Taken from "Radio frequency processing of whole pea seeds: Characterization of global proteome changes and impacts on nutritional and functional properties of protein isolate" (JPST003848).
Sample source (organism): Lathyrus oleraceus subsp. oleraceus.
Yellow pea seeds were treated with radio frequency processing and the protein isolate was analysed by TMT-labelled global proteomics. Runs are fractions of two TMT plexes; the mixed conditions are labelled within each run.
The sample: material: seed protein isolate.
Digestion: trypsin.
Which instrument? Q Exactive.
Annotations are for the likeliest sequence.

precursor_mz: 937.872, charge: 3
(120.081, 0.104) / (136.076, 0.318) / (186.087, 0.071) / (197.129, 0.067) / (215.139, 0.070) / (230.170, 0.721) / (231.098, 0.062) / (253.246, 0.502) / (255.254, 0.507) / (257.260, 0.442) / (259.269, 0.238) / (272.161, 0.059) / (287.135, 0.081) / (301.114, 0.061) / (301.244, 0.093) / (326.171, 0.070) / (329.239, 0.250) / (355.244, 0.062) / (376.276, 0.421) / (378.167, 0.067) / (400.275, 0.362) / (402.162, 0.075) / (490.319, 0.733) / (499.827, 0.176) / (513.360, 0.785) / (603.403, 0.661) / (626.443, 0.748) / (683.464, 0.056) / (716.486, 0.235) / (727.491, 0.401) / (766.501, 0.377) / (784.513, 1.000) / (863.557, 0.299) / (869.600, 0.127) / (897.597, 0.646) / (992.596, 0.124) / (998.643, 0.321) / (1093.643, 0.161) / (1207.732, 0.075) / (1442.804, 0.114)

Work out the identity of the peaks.
784.513 = b6 | 513.360 = b3 | 626.443 = b4 | 490.319 = y2 | 230.170 = cleaved tag | 603.403 = y3 | 897.597 = b7 | 376.276 = y1 | 727.491 = b5 | 766.501 = b6-H2O | 400.275 = b2 | 998.643 = b8 | 136.076 = imm(Y) | 863.557 = y5 | 329.239 = b1 | 716.486 = y4 | 1093.643 = y7 | 869.600 = a7 | 992.596 = y6 | 1442.804 = b13 | 120.081 = imm(F) | 301.244 = a1 | 287.135 = int(TGQ) | 402.162 = int(TGQD) | 186.087 = int(GQ) | 215.139 = int(IT) | 378.167 = int(TEF) | 197.129 = int(IT-H2O) | 231.098 = int(TE) | 301.114 = int(GQD) | 272.161 = int(ITG)

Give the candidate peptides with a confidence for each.
1. [TMT6plex]-VALITGITGQDGSYLTEFLLNK[TMT6plex] - 99%

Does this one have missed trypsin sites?
No.

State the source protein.
GDP-mannose 4,6-dehydratase (KIW84_024501, A0A9D4YLQ8, Pisum sativum), residues 23 to 44.